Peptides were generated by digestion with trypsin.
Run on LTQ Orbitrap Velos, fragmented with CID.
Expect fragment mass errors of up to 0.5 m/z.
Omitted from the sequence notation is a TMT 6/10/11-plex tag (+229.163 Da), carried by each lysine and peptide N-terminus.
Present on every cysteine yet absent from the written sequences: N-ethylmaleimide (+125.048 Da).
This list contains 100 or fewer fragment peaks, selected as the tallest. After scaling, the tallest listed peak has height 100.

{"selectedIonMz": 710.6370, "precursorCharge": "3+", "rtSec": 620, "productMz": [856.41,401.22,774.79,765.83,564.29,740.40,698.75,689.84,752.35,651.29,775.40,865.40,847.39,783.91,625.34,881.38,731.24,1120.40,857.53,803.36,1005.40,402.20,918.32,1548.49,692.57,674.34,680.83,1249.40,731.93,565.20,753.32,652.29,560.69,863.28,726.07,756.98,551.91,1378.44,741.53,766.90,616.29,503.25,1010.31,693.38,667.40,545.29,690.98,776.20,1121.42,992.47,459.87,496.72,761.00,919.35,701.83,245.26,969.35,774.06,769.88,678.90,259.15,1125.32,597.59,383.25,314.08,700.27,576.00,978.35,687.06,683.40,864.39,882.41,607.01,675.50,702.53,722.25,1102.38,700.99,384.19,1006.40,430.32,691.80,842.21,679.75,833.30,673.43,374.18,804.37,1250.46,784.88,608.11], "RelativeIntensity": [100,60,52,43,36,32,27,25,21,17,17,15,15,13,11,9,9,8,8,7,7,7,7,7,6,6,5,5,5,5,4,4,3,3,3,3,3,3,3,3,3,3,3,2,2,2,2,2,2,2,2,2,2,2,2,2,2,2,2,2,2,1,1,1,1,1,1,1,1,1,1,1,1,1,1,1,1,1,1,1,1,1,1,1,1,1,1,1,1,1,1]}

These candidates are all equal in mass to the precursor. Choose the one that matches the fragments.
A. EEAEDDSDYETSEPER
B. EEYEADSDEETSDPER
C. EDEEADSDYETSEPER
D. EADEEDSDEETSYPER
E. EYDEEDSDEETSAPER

D

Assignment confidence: 0.99
Explained peaks:
401.22 y3
545.29 b3
551.91 b8-H2O++
560.69 b8++
564.29 y4
565.20 y4 isotope
616.29 b9-H2O++
625.34 b9++
651.29 y5
652.29 y5 isotope
674.34 b4
675.50 b4 isotope
680.83 b10-H2O++
689.84 b10++
731.24 b11-H2O++
740.40 b11++
752.35 y6
753.32 y6 isotope
774.79 b12-H2O++
783.91 b12++
803.36 b5
804.37 b5 isotope
856.41 b13-H2O++
863.28 y7-H2O
864.39 y7-H2O isotope
865.40 b13++
881.38 y7
882.41 y7 isotope
918.32 b6
919.35 b6 isotope
1005.40 b7
1006.40 b7 isotope
1010.31 y8
1120.40 b8
1121.42 b8 isotope
1249.40 b9
1250.46 b9 isotope
1378.44 b10
1548.49 b12-H2O